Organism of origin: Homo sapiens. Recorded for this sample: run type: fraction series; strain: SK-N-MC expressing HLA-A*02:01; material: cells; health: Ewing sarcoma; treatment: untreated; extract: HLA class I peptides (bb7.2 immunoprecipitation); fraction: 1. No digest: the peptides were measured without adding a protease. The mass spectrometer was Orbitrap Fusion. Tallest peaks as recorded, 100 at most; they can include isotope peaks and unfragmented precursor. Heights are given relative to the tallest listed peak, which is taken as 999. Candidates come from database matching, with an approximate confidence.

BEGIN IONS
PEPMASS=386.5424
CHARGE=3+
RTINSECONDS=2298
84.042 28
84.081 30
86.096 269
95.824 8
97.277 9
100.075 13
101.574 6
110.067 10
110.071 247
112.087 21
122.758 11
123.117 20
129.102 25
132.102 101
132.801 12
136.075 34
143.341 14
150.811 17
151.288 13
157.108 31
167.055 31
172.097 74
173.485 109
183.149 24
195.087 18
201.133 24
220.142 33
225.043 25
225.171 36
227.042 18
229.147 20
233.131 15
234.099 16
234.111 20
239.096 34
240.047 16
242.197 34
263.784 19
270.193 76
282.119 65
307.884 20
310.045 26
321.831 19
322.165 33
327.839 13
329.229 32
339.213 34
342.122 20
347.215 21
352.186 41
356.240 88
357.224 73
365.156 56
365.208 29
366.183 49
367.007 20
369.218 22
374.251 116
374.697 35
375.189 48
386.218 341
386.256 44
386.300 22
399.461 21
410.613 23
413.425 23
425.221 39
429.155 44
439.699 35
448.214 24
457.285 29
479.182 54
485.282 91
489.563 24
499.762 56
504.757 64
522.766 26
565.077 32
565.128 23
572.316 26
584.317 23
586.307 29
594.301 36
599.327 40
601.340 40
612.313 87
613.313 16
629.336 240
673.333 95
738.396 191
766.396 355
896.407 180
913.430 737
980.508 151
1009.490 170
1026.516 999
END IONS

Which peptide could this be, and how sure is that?
RLSQSGHM[Oxidation]LL
Probability: 0.99

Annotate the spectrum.
mz,ion
132.102,y1
586.307,y5
673.333,y6
270.193,b2
357.224,b3
485.282,b4
572.316,b5
629.336,b6
766.396,b7
913.430,b8
1026.516,b9
339.213,b3-H2O
612.313,b6-NH3
374.697,b7-H2O(2+)
375.189,b7-NH3(2+)
896.407,b8-NH3
448.214,b8-H2O(2+)
1009.490,b9-NH3
504.757,b9-H2O(2+)
242.197,a2
329.229,a3
457.285,a4
601.340,a6
738.396,a7
365.208,precursor-CH4SO(3+)
195.087,int(GH)
282.119,int(SGH)
342.122,int(GHM[Oxidation])
429.155,int(SGHM[Oxidation])
86.096,L/I immonium
110.071,H immonium
112.087,R-NH3 immonium
613.313,b6-NH3+i

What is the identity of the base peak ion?
You are looking at b9 at m/z 1026.516, which corresponds to the first 9 residues (RLSQSGHML), charge 1+.

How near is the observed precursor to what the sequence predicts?
Compared with the calculated m/z (386.5414), the error amounts to +2.7 ppm.

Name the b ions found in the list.
b2, b3, b4, b5, b6, b7, b8 and b9.

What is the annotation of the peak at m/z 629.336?
The peak at m/z 629.336 is the ion b6, which here means the first 6 residues (RLSQSG), charge 1+.